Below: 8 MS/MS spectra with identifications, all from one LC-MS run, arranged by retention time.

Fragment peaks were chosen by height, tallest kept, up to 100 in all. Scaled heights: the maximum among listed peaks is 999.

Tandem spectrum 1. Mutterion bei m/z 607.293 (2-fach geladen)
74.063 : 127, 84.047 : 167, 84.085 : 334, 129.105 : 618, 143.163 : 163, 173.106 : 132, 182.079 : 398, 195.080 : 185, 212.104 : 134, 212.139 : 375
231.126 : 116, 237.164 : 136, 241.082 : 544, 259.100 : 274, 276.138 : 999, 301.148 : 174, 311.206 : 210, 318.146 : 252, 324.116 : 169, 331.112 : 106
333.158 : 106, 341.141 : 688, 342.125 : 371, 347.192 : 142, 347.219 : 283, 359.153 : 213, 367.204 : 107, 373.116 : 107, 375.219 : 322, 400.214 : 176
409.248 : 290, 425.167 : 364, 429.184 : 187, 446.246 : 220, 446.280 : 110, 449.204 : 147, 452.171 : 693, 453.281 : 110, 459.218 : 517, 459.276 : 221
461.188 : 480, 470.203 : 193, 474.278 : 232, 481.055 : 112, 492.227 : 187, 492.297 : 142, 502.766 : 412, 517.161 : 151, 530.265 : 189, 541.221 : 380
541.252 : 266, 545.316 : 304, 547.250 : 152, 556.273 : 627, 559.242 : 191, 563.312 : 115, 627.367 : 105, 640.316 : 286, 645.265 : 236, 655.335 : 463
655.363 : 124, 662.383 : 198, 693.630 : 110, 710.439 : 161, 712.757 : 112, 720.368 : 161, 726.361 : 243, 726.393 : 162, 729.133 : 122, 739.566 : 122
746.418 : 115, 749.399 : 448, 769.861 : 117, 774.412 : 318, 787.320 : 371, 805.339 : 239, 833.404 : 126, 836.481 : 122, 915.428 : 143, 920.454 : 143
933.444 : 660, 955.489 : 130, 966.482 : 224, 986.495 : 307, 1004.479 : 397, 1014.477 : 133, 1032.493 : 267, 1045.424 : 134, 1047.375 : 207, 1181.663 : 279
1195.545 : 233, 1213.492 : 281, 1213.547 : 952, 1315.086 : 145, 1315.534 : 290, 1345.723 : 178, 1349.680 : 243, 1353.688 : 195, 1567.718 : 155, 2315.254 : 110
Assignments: y1 +Y 182.079; y3 +KV 409.248; y4 +M(ox) 556.273; y6 +AV 726.393; y8 +TQ 955.489; b5 559.242; b7 +VM(ox) 805.339; b8 +K 933.444; b9 +V 1032.493; y6-CH4SO 662.383; b2-H2O 241.082; b3-H2O 342.125; b5-H2O 541.221; b7-H2O 787.320; b8-H2O 915.428; b9-H2O 1014.477
Best match: EETQAVM(ox)KVY (prob. 99%)
Precursor neutral mass: 1212.571 Da

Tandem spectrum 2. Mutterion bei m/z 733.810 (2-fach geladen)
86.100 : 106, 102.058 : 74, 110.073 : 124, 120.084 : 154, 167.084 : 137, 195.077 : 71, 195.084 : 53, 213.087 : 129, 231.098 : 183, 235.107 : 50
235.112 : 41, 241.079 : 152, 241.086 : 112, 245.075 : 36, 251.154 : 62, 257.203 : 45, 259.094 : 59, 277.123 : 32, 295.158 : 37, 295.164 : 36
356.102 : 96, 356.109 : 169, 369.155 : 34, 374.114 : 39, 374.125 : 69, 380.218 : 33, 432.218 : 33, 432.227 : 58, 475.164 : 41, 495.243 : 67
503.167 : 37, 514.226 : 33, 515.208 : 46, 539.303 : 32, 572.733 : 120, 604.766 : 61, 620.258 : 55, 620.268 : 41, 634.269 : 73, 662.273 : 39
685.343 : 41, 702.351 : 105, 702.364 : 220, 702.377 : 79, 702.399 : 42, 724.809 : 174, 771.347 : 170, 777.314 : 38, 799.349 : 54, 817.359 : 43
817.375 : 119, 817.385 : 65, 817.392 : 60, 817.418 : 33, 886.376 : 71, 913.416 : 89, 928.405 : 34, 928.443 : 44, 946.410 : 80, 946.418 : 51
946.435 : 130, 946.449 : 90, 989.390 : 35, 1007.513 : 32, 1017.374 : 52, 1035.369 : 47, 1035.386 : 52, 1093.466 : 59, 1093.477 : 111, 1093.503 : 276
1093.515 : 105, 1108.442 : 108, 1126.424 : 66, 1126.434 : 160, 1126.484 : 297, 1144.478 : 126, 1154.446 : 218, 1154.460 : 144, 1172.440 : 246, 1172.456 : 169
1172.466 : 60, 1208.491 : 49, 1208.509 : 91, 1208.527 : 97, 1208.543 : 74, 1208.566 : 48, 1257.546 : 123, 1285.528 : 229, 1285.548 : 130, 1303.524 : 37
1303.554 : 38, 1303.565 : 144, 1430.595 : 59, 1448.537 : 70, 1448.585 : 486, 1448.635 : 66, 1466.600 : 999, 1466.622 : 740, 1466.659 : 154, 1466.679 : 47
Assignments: y2 +LY 295.164; y3 +H 432.227; y5 +NR 702.364; y6 +D 817.392; y7 +E 946.435; y8 +F 1093.503; y9 +D 1208.527; y9 2+ 604.766; b2 +EE 259.094; b3 +D 374.114; b8 1035.386; b9 +H 1172.456; b10 +L 1285.548; y5-NH3 685.343; b2-H2O 241.079; b3-H2O 356.109; b8-H2O 1017.374; b9-H2O 1154.446; b10-H2O 2+ 634.269; a2 231.098; a10 1257.546; prec-H2O 2+ 724.809; prec 1466.622; immonium H 110.073
Best match: EEDFEDNRHLY (prob. 99%)
Precursor neutral mass: 1465.605 Da

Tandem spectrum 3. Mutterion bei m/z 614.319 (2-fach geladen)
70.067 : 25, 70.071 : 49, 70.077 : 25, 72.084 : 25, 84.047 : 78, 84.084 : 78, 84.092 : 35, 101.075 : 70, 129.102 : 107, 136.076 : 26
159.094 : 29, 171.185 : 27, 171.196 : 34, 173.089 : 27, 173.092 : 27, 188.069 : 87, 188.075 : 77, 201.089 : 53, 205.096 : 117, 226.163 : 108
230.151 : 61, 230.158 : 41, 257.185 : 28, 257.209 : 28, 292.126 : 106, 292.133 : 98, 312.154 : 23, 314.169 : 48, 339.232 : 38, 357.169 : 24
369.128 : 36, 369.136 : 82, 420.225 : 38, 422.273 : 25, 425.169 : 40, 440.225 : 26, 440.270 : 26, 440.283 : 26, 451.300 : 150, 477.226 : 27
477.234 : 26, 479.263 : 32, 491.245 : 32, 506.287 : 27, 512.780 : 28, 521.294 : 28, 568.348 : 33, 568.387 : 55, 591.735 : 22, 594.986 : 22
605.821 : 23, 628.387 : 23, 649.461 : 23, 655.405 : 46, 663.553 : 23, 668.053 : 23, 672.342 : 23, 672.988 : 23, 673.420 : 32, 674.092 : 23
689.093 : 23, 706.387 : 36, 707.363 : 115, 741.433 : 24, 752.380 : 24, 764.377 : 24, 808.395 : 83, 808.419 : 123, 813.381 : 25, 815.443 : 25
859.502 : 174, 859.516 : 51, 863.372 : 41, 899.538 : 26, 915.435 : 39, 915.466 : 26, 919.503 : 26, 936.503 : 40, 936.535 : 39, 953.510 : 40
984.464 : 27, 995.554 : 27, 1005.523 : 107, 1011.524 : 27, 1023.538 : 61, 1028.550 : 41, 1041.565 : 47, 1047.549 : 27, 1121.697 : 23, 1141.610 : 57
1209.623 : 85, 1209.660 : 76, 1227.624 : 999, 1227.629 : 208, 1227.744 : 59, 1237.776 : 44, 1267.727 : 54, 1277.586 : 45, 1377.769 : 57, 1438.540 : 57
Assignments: y1 +W 205.096; y2 +S 292.126; y3 +K 420.225; y7 859.502; b3 +(pyro)-QEQ 369.136; b6 +PKI 707.363; b7 +T 808.419; b8 +K 936.503; b9 +S 1023.538; b8-NH3 919.503; b9-H2O 1005.523; prec 1227.624; immonium P 70.067; immonium W 159.094
Best match: (pyro)-QEQPKITKSW (prob. 99%)
Precursor neutral mass: 1226.623 Da

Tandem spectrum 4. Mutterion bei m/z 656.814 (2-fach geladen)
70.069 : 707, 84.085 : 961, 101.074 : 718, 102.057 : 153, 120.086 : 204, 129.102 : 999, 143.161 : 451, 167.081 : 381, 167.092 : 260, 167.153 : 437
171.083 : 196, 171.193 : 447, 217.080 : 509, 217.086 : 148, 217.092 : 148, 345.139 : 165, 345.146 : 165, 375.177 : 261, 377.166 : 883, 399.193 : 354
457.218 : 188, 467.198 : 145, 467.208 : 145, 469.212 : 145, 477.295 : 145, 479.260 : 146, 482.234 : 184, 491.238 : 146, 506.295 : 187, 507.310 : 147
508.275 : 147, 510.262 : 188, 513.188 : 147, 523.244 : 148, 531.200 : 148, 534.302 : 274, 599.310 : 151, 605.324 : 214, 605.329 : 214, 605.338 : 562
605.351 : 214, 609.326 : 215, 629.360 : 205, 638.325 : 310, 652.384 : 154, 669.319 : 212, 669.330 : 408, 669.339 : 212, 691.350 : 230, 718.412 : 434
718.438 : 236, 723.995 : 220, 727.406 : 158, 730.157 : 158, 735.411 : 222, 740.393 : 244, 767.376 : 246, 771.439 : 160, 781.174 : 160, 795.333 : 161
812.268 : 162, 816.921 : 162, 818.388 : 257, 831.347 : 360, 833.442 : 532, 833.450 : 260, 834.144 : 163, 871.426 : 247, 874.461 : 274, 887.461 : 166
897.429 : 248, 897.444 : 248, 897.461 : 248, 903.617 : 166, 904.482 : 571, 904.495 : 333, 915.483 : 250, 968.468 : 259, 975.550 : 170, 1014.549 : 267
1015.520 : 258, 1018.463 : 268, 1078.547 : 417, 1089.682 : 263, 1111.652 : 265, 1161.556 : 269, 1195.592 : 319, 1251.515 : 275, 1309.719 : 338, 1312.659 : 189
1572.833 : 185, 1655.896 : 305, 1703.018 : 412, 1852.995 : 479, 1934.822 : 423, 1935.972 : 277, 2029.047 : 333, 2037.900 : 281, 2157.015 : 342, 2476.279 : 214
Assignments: y5 669.339; y7 +DI 897.444; y8 +A 968.468; b2 +SE 217.080; b3 +Q 345.139; b5 +AD 531.200; b8 +IAR 871.426; b9 +M(ox) 1018.463; y4-CH4SO 534.302; y5-CH4SO 605.338; y7-CH4SO 833.450; y8-CH4SO 904.482; y9-H2O 1078.547; b5-H2O 513.188
Best match: SEQADIARM(ox)LY (prob. 90%)
Precursor neutral mass: 1311.613 Da

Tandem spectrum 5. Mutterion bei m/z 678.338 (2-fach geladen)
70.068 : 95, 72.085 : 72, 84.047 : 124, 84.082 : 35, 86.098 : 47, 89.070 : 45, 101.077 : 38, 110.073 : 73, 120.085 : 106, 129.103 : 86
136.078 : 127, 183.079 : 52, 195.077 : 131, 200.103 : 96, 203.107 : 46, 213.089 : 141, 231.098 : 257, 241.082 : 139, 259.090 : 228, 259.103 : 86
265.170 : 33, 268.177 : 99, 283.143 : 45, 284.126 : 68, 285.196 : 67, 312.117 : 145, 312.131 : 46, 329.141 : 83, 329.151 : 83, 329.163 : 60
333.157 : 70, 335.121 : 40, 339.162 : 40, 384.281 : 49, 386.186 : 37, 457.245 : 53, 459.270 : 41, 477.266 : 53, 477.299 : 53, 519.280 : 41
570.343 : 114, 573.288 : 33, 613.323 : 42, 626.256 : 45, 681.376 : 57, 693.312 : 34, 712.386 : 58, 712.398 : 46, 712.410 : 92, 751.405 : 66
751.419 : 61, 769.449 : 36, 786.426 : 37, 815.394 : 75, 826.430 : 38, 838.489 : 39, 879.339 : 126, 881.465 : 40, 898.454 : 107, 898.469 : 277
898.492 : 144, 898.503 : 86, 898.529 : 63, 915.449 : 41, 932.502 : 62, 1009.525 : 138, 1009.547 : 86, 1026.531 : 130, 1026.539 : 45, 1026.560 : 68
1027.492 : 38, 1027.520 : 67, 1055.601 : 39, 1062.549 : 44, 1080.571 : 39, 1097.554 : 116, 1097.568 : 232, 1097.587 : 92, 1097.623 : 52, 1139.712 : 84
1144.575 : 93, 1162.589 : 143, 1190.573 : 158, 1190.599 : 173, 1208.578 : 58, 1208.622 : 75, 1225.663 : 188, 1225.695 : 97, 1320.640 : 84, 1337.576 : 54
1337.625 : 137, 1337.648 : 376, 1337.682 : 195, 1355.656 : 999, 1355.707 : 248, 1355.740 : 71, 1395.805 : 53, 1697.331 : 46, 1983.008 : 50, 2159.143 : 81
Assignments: y2 +YF 329.151; y3 +K 457.245; y5 +VR 712.410; y6 +W 898.492; y7 +Q 1026.560; y8 +A 1097.587; b2 +EE 259.090; b8 1027.520; b9 +Y 1190.599; y6-NH3 881.465; y8-NH3 1080.571; y9-H2O 1208.622; b2-H2O 241.082; b3-H2O 312.117; b5-H2O 626.256; b8-H2O 1009.525; a2 231.098; immonium K-NH3 84.082; immonium Y 136.078
Best match: EEAQWVRKYF (prob. 99%)
Precursor neutral mass: 1354.661 Da

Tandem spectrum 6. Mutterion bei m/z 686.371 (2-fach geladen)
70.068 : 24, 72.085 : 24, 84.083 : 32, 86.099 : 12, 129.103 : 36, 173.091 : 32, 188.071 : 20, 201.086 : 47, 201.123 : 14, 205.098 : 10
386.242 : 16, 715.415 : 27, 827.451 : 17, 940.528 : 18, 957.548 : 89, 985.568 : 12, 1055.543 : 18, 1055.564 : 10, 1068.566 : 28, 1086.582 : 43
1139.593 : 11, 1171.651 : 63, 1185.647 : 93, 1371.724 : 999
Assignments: y1 +W 205.098; y7 957.548; y9 +VD 1171.651; b2 +AE 201.086; b9 1068.566; y6-NH3 827.451; y7-NH3 940.528; y8-NH3 1055.564; a2 173.091; prec 1371.724; immonium L/I 86.099
Best match: AEVDLERVRVW (prob. 90%)
Precursor neutral mass: 1370.727 Da

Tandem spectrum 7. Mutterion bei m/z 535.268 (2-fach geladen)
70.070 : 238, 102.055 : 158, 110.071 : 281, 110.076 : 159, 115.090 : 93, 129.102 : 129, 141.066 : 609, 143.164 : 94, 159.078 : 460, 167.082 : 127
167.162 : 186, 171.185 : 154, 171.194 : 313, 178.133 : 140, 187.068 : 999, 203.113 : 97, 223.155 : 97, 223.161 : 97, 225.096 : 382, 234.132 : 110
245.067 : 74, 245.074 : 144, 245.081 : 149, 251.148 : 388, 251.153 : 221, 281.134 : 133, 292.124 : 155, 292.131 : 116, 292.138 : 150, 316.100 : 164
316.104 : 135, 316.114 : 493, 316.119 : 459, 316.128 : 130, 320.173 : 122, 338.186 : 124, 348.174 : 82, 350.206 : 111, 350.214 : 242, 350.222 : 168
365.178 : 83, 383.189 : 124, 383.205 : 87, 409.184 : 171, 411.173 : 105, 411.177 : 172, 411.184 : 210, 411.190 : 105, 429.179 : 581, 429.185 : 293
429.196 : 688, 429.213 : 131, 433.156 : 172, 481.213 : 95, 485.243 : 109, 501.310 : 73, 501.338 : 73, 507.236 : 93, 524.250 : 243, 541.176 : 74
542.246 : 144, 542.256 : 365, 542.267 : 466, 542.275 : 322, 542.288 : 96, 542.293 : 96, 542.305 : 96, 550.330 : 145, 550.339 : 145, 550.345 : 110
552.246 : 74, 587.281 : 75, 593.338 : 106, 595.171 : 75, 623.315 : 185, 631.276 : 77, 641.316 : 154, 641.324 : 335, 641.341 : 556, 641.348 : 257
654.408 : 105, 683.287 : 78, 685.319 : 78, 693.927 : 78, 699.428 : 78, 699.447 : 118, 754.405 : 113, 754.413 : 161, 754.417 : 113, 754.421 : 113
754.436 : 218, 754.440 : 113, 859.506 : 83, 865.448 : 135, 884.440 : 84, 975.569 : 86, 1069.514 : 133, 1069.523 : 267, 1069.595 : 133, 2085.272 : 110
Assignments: y2 +SW 292.131; y3 +H 429.185; y4 +L 542.275; y5 +V 641.341; y6 +L 754.421; b2 +AD 187.068; b3 +E 316.114; b4 +L 429.196; b6 +VL 641.348; b8 +HS 865.448; y3-H2O 411.177; b4-H2O 411.190; a2 159.078; prec 1069.523; immonium E 102.055; immonium H 110.071
Best match: ADELVLHSW (prob. 99%)
Precursor neutral mass: 1068.521 Da

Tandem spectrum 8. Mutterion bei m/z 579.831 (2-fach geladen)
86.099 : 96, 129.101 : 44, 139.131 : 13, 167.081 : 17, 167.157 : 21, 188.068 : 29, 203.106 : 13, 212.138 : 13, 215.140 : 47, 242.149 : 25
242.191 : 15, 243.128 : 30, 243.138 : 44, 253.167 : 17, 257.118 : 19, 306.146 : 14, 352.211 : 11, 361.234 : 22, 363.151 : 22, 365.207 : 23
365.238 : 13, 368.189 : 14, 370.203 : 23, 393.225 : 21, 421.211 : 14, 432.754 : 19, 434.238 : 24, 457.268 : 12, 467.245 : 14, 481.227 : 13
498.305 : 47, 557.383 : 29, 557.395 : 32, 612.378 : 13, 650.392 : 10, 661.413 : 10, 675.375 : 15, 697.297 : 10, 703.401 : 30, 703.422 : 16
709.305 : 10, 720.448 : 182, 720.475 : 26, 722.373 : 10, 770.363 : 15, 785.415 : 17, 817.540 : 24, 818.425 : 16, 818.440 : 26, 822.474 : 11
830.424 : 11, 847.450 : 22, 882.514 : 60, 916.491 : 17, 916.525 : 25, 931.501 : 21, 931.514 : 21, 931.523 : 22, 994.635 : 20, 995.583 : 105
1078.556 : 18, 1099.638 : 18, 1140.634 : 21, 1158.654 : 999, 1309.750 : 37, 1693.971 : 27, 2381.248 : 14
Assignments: y2 +TW 306.146; y3 +K 434.238; y5 +QI 675.375; y7 +LQ 916.525; b2 +LE 243.138; y6-H2O 785.415; y6-H2O 2+ 393.225; b4-NH3 467.245; a2 215.140; prec 1158.654; immonium L/I 86.099
Best match: LELQQIKTW (prob. 90%)
Precursor neutral mass: 1157.647 Da

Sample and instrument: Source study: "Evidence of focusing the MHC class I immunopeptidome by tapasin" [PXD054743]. The analysed material came from Homo sapiens. No enzymatic digestion preceded the measurement of these peptides. Spectra were acquired on TripleTOF 5600.